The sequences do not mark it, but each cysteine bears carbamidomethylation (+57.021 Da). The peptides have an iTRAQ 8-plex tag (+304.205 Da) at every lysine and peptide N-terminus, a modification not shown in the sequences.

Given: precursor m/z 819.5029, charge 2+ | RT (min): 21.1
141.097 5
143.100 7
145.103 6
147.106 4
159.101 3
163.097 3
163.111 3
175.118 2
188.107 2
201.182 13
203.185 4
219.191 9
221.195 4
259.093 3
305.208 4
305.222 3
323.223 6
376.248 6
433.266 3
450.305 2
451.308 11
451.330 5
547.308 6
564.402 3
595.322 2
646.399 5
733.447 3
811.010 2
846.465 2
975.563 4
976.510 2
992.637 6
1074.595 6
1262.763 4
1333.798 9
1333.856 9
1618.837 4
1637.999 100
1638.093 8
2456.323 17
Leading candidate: AGNVSLEVLK - 0.90
Chemical formula: C59[13C]14H128N18[15N]2O21
Intensity explained: 45%
Residues the ladder does not order: S5-V8, L9-K10
Fragment ions:
141.097 5 ?
143.100 7 ?
145.103 6 ?
147.106 4 ?
159.101 3 ?
163.097 3 ?
163.111 3 ?
175.118 2 ?
188.107 2 ?
201.182 13 ?
203.185 4 ?
219.191 9 ?
221.195 4 ?
259.093 3 ?
305.208 4 ?
305.222 3 ?
323.223 6 ?
376.248 6 b1
433.266 3 b2
450.305 2 ?
451.308 11 ?
451.330 5 ?
547.308 6 b3
564.402 3 y2
595.322 2 ?
646.399 5 ?
733.447 3 ?
811.010 2 ?
846.465 2 ?
975.563 4 ?
976.510 2 ?
992.637 6 y6
1074.595 6 b8
1262.763 4 y9
1333.798 9 ?
1333.856 9 ?
1618.837 4 ?
1637.999 100 precursor
1638.093 8 ?
2456.323 17 ?

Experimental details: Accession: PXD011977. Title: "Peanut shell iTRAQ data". The sample originates from Arachis hypogaea. Peptides were generated by digestion with trypsin. The instrument used was TripleTOF 5600.